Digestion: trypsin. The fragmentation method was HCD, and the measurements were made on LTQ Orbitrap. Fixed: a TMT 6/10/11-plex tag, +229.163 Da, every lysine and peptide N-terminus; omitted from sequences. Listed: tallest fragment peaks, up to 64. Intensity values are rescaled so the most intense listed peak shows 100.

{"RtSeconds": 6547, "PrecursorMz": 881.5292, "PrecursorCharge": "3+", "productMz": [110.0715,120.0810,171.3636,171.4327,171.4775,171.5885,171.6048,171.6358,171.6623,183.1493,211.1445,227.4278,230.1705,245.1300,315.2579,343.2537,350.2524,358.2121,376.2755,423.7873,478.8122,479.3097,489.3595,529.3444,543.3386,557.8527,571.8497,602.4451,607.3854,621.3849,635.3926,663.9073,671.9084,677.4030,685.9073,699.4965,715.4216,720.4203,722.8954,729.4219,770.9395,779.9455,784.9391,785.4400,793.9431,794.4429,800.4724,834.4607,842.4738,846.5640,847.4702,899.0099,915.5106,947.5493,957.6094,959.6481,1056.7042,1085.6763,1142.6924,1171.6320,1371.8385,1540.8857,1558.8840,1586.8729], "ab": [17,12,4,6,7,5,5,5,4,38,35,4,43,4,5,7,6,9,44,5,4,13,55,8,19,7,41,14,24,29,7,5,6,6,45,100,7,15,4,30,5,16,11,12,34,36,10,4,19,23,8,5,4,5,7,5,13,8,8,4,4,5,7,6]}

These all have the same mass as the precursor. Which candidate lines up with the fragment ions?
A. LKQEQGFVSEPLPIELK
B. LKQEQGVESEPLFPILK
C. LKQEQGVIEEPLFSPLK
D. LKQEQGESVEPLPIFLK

B, i.e. LKQEQGVESEPLFPILK. In terms of matched b and y ions, the counts are 10 for A, 23 for B, 10 for C and 20 for D.

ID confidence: very high, 99%
Matched peaks: y1+ = 376.2755; y2+ = 489.3595; y3+ = 602.4451; y4+ = 699.4965; y4++ = 350.2524; y5+ = 846.5640; y5++ = 423.7873; y6+ = 959.6481; y7+ = 1056.7042; b1+ = 343.2537; b4+ = 957.6094; b4++ = 479.3097; b5+ = 1085.6763; b5++ = 543.3386; b6+ = 1142.6924; b6++ = 571.8497; b7++ = 621.3849; b8++ = 685.9073; b9++ = 729.4219; b10+ = 1586.8729; b10++ = 793.9431; b11++ = 842.4738; b12++ = 899.0099; y12-NH3+ = 1540.8857; y12-NH3++ = 770.9395; b9-H2O++ = 720.4203; b10-H2O++ = 784.9391; a1+ = 315.2579; a10+ = 1558.8840; internal PL-CO = 183.1493; internal PL = 211.1445; internal FP = 245.1300; internal PLF = 358.2121; Imm-F = 120.0810; whole tag = 230.1705; b10-H2O++ iso1 = 785.4400; b10++ iso1 = 794.4429